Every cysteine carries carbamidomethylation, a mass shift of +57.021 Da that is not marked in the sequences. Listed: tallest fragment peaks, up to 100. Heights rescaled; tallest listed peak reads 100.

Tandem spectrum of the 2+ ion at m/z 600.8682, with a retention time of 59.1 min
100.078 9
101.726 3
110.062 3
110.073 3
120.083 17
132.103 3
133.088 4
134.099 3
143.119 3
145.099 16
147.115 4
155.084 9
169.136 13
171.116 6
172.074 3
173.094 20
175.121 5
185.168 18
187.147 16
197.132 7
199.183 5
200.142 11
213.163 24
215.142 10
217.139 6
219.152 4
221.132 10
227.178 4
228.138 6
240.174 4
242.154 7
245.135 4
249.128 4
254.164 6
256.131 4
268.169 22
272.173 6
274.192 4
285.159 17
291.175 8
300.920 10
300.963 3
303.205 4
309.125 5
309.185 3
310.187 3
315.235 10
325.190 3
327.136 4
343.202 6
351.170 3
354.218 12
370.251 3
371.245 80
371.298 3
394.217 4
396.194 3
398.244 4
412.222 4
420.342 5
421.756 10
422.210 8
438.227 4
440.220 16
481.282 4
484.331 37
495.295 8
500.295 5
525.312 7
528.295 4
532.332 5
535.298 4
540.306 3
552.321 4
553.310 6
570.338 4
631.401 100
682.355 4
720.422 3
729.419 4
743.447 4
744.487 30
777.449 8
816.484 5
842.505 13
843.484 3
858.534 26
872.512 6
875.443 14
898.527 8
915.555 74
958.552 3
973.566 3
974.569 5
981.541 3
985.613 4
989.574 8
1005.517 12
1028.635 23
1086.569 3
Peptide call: ATLGNLFIPRV, probability 99%
PTMs: none
Molecular formula: C56H93N15O14
Calculated monoisotopic mass: 1199.7026 Da
Explained intensity: 62%
Observed mass: 1199.722 Da
Order not fixed by the main ion series: A1-T2, R10-V11
Fragment assignments: 100.078 = y(1)-H2O | 120.083 = immonium F | 143.119 = LG-CO internal | 145.099 = a(2) | 155.084 = b(2)-H2O | 171.116 = LG internal | 172.074 = GN internal | 173.094 = b(2) | 187.147 = TL-CO internal | 197.132 = TL-H2O internal | 200.142 = NL-CO internal | 215.142 = TL internal | 228.138 = NL internal | 254.164 = PR internal | 268.169 = b(3)-H2O | 274.192 = y(2) | 285.159 = LGN internal | 325.190 = b(4)-H2O | 343.202 = b(4) | 354.218 = y(3)-NH3 | 371.245 = y(3) | 398.244 = LGNL internal | 440.220 = b(5)-NH3 | 484.331 = y(4) | 552.321 = b(6)-H2O | 553.310 = b(6)-NH3 | 570.338 = b(6) | 631.401 = y(5) | 744.487 = y(6) | 858.534 = y(7) | 898.527 = y(8)-NH3 | 915.555 = y(8) | 1028.635 = y(9)

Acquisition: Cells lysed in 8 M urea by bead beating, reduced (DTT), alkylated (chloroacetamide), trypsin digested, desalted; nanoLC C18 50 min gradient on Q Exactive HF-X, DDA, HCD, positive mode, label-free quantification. Experimental condition: material: bacterial cells; medium: meat simulation medium; time: exponential growth phase. Protease: trypsin. MS/MS on Q Exactive HF-X, fragmentation by HCD.